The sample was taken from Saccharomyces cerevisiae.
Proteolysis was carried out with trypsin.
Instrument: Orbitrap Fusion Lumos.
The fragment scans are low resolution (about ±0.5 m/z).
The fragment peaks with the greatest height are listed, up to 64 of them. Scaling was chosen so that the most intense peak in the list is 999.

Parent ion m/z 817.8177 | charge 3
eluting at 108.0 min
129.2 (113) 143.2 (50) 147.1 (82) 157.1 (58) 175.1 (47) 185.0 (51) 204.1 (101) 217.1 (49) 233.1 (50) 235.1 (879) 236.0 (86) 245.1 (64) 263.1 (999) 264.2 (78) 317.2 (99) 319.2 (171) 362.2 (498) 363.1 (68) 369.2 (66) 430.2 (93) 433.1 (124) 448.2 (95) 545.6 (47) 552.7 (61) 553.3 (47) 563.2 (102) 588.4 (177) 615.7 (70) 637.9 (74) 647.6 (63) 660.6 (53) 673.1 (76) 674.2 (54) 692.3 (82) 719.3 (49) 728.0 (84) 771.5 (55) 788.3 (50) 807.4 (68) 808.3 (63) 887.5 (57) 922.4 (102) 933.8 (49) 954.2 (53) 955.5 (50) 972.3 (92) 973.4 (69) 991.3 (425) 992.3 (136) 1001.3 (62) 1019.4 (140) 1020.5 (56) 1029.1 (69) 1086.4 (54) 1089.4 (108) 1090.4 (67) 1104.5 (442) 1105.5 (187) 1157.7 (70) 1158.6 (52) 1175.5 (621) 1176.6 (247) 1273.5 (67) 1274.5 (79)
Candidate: TRVSKGMLFGVVAISFGLVATAVK (90%)
PTMs: none
Mass error: +9.4 ppm
Bond coverage: 6 of 23
Source protein: Vacuolar protein sorting-associated protein 64 (VPS64, Q03944)
Protein's organism: Saccharomyces cerevisiae
Observed mass: 2450.431 Da
Order taken from the database: R2-A13, I14-L18, A20-T21, A22-V23
Peak identities: y(1) 147.1 | y(5) 2+ 245.1 | y(3) 317.2 | y(11) 2+ 553.3 | y(6) 588.4 | y(9)-H2O 887.5 | y(23) 2+ 1175.5